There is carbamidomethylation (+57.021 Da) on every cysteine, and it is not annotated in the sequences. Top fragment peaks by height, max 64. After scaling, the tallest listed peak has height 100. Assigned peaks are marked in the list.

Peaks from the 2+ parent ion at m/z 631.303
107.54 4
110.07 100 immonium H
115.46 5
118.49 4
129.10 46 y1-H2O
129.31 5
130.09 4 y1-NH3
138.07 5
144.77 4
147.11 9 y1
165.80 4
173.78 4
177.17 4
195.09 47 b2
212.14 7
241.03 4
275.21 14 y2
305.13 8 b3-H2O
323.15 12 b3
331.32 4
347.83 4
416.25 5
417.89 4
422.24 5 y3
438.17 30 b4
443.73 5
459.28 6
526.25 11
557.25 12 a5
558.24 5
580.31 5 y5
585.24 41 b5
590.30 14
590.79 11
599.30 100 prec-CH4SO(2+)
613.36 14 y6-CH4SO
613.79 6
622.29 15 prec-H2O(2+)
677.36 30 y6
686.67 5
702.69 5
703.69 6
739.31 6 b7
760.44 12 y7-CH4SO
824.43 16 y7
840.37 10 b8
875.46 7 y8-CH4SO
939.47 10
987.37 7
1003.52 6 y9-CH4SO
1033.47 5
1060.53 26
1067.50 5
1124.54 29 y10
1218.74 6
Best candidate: HGQDFPGTM[+15.9949]KK (99%)
Backbone bonds with an ion: 10 of 10 | From protein: Proto-oncogene vav (VAV1, P15498) | Protein positions: 567-577 | Species: Homo sapiens | Order not fixed by the main ion series: none

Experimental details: Sample species: Homo sapiens. The digestion used trypsin. The fragmentation method was HCD.